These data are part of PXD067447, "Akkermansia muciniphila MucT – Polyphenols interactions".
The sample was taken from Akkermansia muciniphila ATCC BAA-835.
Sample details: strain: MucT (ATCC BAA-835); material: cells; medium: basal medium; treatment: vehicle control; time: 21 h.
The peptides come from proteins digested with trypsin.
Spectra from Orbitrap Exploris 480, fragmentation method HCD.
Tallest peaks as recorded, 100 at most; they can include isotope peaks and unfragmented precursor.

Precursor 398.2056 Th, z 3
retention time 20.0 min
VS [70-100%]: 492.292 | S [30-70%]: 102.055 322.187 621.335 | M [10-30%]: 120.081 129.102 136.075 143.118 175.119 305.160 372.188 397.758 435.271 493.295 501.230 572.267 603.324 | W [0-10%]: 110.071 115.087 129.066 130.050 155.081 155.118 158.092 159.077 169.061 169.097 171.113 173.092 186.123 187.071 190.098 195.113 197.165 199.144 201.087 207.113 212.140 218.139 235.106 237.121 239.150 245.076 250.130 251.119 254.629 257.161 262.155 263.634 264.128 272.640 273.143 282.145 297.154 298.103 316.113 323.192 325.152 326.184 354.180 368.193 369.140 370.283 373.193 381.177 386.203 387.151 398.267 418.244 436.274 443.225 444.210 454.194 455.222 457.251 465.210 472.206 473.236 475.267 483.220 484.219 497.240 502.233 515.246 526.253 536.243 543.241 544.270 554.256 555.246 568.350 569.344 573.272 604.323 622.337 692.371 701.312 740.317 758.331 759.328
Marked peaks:
ion	m/z
y4	492.292
y2	322.187
imm E	102.055
y5	621.335
y5-18	603.324
b5	501.230
y1	175.119
b6	572.267
y4 iso1	493.295
b3-18(2+)	120.081
y3	435.271
y2-17	305.160
int GL-28	143.118
b4	372.188
b5-18	483.220
b2	186.123
y5 iso1	622.337
y5-18 iso1	604.323
int AD	187.071
b6-18	554.256
int ADE	316.113
y2 iso1	323.192
b3-18	239.150
int ADEA	387.151
b6 iso1	573.272
y3(2+)	218.139
int EA	201.087
b8	758.331
a5	473.236
int GL	171.113
b3	257.161
y4-17	475.267
b5 iso1	502.233
a6	544.270
y6	692.371
y1-17	158.092
b4-18	354.180
int EA-28	173.092
b5-18 iso1	484.219
int DE	245.076
y3 iso1	436.274
b5(2+)	251.119
b7	701.312
b8-18	740.317
int KADE	444.210
b2-17	169.097
b6-17	555.246
b4 iso1	373.193
y3-17	418.244
int AD-28	159.077
int ADE-18	298.103
b8 iso1	759.328
Sequence: GKADEAEGLFR
Certainty: 0.99
Elemental formula: C51H81N15O18
Monoisotopic mass: 1191.5884 Da
Error: +5.5 ppm
Share of listed intensity explained: 78%
Bonds covered: 9 of 10
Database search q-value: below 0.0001
Organism: Akkermansia muciniphila
Observed mass: 1191.595 Da